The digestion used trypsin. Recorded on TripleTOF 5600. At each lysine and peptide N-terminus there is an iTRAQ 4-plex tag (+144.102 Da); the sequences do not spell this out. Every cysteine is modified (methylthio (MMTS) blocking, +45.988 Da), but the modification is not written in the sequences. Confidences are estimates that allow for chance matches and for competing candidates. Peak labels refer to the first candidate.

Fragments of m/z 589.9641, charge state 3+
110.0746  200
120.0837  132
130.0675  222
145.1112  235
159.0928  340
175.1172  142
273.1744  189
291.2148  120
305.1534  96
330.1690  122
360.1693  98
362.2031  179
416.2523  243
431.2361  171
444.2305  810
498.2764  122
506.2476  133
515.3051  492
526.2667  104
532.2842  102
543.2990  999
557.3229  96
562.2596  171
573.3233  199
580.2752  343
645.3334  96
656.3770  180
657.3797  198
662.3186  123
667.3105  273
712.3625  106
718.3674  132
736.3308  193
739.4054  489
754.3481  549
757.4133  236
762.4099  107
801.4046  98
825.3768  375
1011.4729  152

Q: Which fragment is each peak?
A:
175.1172	y1 +R
580.2752	y6
667.3105	y7 +S
754.3481	y8 +S
825.3768	y9 +A
1011.4729	y10 +W
444.2305	b3 +QGN
543.2990	b4 +V
656.3770	b5 +L
757.4133	b6 +T
305.1534	y2-NH3
562.2596	y6-H2O
736.3308	y8-H2O
526.2667	b4-NH3
739.4054	b6-H2O
515.3051	a4
120.0837	F immonium
159.0928	W immonium

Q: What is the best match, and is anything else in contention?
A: QGNVLTWASSGGSGFR (99%)

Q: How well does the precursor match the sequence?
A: Theoretical m/z 589.9680; mass error -6.6 ppm.

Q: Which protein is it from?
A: Small ribosomal subunit protein uS11 (rpsK, A0A2W1K8A7), residues 40 to 55.